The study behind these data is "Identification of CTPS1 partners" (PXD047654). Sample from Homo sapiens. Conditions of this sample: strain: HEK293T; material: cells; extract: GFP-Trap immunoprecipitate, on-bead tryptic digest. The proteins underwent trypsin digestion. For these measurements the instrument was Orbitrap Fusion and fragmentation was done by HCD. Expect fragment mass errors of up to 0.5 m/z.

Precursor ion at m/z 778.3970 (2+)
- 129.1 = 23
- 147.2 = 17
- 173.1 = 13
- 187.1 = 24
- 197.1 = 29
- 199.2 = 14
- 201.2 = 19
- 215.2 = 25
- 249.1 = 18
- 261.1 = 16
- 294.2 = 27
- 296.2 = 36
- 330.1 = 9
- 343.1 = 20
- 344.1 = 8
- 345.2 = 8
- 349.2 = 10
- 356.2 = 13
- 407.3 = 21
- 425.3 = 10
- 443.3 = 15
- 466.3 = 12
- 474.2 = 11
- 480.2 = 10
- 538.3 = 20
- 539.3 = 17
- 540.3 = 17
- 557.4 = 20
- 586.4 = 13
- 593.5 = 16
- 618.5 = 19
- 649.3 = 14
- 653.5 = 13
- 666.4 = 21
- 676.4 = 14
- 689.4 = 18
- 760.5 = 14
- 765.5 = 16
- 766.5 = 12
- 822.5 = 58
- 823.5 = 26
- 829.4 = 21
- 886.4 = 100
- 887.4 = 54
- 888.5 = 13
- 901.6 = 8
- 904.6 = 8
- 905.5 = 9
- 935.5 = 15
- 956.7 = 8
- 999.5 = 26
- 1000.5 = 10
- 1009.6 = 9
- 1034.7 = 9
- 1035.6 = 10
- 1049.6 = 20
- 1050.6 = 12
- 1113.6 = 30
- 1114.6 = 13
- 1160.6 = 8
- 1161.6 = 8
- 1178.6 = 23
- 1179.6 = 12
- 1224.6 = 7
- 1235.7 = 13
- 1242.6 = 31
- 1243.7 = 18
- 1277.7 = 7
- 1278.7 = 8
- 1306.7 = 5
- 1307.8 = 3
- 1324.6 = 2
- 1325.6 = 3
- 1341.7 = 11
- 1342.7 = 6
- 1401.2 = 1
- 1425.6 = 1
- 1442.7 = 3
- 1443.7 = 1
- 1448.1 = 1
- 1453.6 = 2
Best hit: LTVENIGYQMLM[Oxidation]K (confident)
Precursor mass error: +0.6 ppm | Intensity explained: 51% | Bond coverage: 12 of 12 | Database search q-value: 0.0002 | Species: Homo sapiens | Measured neutral mass: 1554.779 Da
Explained peaks: 147.2: y_1, 294.2: y_2, 407.3: y_3, 538.3: y_4, 666.4: y_5, 829.4: y_6, 886.4: y_7, 999.5: y_8, 1113.6: y_9, 1242.6: y_10, 1341.7: y_11, 1442.7: y_12, 215.2: b_2, 443.3: b_4, 557.4: b_5, 129.1: y_1-H2O, 649.3: y_5-NH3, 1224.6: y_10-H2O, 1324.6: y_11-NH3, 197.1: b_2-H2O, 296.2: b_3-H2O, 425.3: b_4-H2O, 540.3: b_5-NH3, 187.1: a_2, 887.4: y_7 isotope, 1000.5: y_8 isotope, 1114.6: y_9 isotope, 1243.7: y_10 isotope, 1342.7: y_11 isotope, 1443.7: y_12 isotope